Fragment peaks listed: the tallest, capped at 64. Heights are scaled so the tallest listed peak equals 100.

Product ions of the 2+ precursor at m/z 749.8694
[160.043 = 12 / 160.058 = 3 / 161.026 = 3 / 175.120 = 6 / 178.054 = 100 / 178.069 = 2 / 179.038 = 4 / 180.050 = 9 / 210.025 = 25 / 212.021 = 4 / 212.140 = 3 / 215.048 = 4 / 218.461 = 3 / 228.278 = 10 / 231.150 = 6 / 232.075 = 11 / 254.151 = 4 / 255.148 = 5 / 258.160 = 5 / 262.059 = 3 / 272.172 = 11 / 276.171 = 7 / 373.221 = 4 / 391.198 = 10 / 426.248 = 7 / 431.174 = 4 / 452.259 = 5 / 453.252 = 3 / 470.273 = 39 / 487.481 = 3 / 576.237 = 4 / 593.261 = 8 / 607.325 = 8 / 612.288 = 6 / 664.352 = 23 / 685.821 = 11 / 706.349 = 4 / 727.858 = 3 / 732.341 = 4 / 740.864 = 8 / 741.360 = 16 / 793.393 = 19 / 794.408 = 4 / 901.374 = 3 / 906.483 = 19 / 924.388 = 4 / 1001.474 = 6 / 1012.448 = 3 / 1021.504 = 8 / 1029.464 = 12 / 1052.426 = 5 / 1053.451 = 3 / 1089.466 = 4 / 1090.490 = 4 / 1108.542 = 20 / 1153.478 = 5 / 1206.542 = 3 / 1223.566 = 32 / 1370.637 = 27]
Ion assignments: 175.120 y1 +R, 272.172 y2 +P, 373.221 y3 +T, 470.273 y4 +P, 607.325 y5 +H, 664.352 y6 +G, 793.393 y7 +E, 906.483 y8 +L, 1021.504 y9 +D, 1108.542 y10 +S, 1223.566 y11 +D, 612.288 y11++, 1370.637 y12 +F, 685.821 y12++, 276.171 b2 +KF, 391.198 b3 +D, 593.261 b5 +SD, 706.349 b6 +L, 1029.464 b9 +EGH, 255.148 y2-NH3, 452.259 y4-H2O, 453.252 y4-NH3, 1206.542 y11-NH3, 258.160 b2-H2O, 576.237 b5-NH3, 1012.448 b9-NH3, 1001.474 a9, 740.864 prec-H2O++, 741.360 prec-NH3++, 431.174 internal DSDL
Leading candidate: KFDSDLEGHPTPR (prob. 0.99)
Formula: C65H99N19O22 | Matched intensity: 57% | Bond coverage: 12 of 12 | Observed mass: 1497.724 Da | Order not fixed by the main ion series: none

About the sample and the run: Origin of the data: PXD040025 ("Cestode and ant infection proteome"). organism=Temnothorax nylanderi. The proteins were cleaved with trypsin. MS2 spectra: HCD, acquired on Q Exactive HF.